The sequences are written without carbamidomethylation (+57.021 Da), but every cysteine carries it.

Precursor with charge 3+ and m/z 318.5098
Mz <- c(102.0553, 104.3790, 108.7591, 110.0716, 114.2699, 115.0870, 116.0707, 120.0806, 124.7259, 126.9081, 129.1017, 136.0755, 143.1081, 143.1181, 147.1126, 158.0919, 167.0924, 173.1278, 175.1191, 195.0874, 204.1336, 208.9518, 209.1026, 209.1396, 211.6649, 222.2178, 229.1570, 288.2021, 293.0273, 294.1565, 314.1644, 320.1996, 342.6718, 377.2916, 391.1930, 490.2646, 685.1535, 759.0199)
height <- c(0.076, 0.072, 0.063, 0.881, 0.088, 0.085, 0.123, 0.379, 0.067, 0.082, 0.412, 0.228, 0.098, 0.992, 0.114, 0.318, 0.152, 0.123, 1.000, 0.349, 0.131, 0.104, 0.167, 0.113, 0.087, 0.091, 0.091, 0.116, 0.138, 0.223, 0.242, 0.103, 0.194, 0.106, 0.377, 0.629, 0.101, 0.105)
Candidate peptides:
1) GIVGHVTDR - very high, 99%
Chemical formula: C40H68N14O13; Theoretical neutral mass: 952.5090 Da; Mass error: -1.5 ppm; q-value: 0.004; Taxon: Vibrio cholerae; Stretches of unproven order: G1-V3, T7-D8
Peak labels: 110.0716: immonium H, 143.1181: a2, 158.0919: y1-NH3, 167.0924: int GH-CO, 175.1191: y1, 195.0874: int GH, 294.1565: int VGH, 314.1644: y5++, 342.6718: y6++, 391.1930: y3, 490.2646: y4

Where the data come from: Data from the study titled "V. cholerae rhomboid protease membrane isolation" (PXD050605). In terms of species, the sample is from Vibrio cholerae O1 biovar El Tor str. N16961. Conditions of this sample: strain: N16961; material: membrane fraction; fraction: gel band 10. Proteins were digested with trypsin. The peptides were measured on Orbitrap Fusion Lumos.